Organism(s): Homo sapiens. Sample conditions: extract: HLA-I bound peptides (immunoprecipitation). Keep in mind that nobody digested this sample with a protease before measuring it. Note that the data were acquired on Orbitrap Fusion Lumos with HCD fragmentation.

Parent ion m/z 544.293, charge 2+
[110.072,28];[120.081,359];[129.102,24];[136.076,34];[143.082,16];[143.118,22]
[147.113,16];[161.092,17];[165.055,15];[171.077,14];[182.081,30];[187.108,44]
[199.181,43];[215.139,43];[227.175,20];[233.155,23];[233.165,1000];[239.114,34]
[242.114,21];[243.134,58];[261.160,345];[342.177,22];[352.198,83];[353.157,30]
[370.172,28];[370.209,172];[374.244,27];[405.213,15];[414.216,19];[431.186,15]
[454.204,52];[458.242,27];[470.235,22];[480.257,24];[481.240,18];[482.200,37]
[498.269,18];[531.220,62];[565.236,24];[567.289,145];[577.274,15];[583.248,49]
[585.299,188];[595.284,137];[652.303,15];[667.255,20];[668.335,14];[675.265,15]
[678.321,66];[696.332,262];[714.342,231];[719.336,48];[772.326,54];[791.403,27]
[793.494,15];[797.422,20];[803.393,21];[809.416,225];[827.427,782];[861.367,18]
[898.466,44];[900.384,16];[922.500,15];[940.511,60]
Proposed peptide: FILESQHTL
Confidence: 99%
Not ruled out: none
Chemical formula: C50H78N12O15; Matched intensity: 81%; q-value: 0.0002; From protein: WD repeat and FYVE domain-containing protein 3 (WDFY3, Q8IZQ1)
Assigned peaks:
[110.072,28] "immonium H";[120.081,359] "immonium F";[129.102,24] "?";[136.076,34] "?";[143.082,16] "?";[143.118,22] "?"
[147.113,16] "?";[161.092,17] "?";[165.055,15] "?";[171.077,14] "?";[182.081,30] "?";[187.108,44] "?"
[199.181,43] "internal IL-CO";[215.139,43] "y_2-H2O";[227.175,20] "internal IL";[233.155,23] "?";[233.165,1000] "a_2";[239.114,34] "internal HT"
[242.114,21] "?";[243.134,58] "internal LE";[261.160,345] "b_2";[342.177,22] "?";[352.198,83] "y_3-H2O";[353.157,30] "internal SQH"
[370.172,28] "?";[370.209,172] "y_3";[374.244,27] "b_3";[405.213,15] "y_7-H2O²⁺";[414.216,19] "y_7²⁺";[431.186,15] "?"
[454.204,52] "internal SQHT";[458.242,27] "?";[470.235,22] "b_8-NH3²⁺";[480.257,24] "y_4-H2O";[481.240,18] "y_4-NH3";[482.200,37] "internal ESQH"
[498.269,18] "y_4";[531.220,62] "?";[565.236,24] "?";[567.289,145] "y_5-H2O";[577.274,15] "?";[583.248,49] "?"
[585.299,188] "y_5";[595.284,137] "?";[652.303,15] "?";[667.255,20] "?";[668.335,14] "?";[675.265,15] "?"
[678.321,66] "?";[696.332,262] "y_6-H2O";[714.342,231] "y_6";[719.336,48] "?";[772.326,54] "?";[791.403,27] "?"
[793.494,15] "?";[797.422,20] "?";[803.393,21] "?";[809.416,225] "y_7-H2O";[827.427,782] "y_7";[861.367,18] "?"
[898.466,44] "?";[900.384,16] "?";[922.500,15] "y_8-H2O";[940.511,60] "y_8"